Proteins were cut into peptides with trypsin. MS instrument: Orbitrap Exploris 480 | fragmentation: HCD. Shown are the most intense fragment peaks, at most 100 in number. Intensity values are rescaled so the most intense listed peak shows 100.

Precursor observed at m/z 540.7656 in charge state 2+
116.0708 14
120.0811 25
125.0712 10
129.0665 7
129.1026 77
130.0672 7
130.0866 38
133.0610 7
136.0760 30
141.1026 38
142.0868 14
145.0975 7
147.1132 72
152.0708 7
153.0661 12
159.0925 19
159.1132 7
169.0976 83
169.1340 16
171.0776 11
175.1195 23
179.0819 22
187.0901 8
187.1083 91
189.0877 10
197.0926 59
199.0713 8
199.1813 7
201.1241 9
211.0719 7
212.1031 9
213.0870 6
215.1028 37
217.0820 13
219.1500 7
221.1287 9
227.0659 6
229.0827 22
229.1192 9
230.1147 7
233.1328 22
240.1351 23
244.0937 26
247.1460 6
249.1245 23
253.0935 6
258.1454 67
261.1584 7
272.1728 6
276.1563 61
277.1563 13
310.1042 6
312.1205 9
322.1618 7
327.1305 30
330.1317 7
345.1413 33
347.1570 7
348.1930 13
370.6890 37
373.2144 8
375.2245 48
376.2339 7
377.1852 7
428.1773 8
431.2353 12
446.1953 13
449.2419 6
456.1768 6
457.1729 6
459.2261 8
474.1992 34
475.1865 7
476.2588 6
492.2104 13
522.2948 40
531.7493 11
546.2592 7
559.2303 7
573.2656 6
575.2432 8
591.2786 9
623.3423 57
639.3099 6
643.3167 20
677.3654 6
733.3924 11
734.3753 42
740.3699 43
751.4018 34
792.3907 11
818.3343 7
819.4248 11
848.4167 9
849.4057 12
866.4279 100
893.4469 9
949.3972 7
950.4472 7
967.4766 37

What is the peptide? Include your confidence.
[Acetyl]-ATDQTFVEK - fairly confident, 90%

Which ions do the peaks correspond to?
866.43: y7; 187.11: a2; 129.10: y1-H2O; 147.11: y1; 258.15: y2-H2O; 276.16: y2; 197.09: b2-H2O; 623.34: y5; 375.22: y3; 734.38: y6-NH3; 522.29: y4; 130.09: y1-NH3; 967.48: y8; 215.10: b2; 751.40: y6; 345.14: TDQ internal; 327.13: TDQ-H2O internal; 244.09: DQ internal; 120.08: immonium F; 249.12: TF internal; 492.21: DQTF internal; 348.19: TFV internal; 217.08: TD internal; 849.41: y7-NH3; 733.39: y6-H2O; 189.09: TD-CO internal; 212.10: QT-H2O internal; 312.12: b3-H2O; 221.13: TF-CO internal; 229.12: VE internal; 848.42: y7-H2O; 201.12: VE-CO internal; 199.07: TD-H2O internal; 219.15: FV-CO internal; 230.11: QT internal; 377.19: QTF internal; 330.13: b3; 950.45: y8-NH3; 247.15: FV internal

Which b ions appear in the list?
b2 and b3.

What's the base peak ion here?
You are looking at y7 at m/z 866.4279, which corresponds to the last 7 residues (DQTFVEK), charge 1+.